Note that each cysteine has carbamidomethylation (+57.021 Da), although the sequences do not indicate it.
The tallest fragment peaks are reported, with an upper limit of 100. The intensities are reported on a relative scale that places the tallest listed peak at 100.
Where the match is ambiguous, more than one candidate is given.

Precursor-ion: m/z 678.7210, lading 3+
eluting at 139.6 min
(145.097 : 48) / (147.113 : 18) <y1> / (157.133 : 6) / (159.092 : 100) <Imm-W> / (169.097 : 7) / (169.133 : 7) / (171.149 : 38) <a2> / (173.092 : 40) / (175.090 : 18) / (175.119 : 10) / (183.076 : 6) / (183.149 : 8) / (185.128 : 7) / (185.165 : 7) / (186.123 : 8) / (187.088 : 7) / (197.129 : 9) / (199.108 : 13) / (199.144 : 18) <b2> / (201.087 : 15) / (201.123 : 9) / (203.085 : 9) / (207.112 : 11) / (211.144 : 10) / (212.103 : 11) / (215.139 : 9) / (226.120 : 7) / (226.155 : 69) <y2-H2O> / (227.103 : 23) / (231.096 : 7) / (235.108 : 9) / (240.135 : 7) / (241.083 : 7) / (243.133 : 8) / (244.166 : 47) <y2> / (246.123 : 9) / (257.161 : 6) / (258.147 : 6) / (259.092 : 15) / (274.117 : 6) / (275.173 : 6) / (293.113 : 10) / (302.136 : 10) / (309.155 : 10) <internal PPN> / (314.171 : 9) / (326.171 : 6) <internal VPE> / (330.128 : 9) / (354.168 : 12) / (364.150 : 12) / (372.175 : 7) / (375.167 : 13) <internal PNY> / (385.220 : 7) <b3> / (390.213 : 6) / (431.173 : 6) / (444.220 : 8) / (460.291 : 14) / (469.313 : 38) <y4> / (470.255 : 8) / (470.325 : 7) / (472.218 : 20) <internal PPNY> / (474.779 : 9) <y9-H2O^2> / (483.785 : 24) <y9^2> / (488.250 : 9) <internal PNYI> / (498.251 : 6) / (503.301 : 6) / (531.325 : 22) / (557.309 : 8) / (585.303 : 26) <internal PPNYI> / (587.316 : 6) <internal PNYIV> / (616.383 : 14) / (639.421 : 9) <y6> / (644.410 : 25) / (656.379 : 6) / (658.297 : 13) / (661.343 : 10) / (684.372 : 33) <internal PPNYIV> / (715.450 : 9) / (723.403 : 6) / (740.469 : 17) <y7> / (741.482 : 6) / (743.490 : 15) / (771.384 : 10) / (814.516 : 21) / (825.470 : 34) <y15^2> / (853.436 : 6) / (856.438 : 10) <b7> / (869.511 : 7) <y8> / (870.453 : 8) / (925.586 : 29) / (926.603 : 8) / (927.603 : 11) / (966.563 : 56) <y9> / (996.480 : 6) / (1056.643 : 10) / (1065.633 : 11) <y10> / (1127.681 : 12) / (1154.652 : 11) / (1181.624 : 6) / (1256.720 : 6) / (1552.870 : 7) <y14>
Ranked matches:
- VVWPPNYIVPETGLPKPK | 0.99
Calculated mass: 2033.1350 Da | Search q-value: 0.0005 | Protein match: Large ribosomal subunit protein uL22m (mrpl-22, Q9XX18) | Protein positions: 99-116 | Organism: Caenorhabditis elegans | Precursor neutral mass: 2033.141 Da | Stretches of unproven order: P5-Y7, G13-L14, P15-K16
Probable co-eluting peptide: AMGGDPLVLLTNR, 2+, precursor 678.87. Ions: y1 175.12, b2 203.09, y5 616.38, y6 715.45, y8 925.59, y11 1154.65

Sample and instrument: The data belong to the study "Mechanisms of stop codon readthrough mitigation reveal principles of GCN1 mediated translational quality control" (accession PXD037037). The study covers Caenorhabditis elegans and Homo sapiens. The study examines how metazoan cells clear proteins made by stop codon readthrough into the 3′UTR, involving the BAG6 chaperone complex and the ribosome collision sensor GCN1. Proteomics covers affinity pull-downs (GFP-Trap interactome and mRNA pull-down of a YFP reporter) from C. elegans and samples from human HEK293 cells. Proteins were digested with trypsin. Mass spectrometer Q Exactive HF, fragmentation HCD.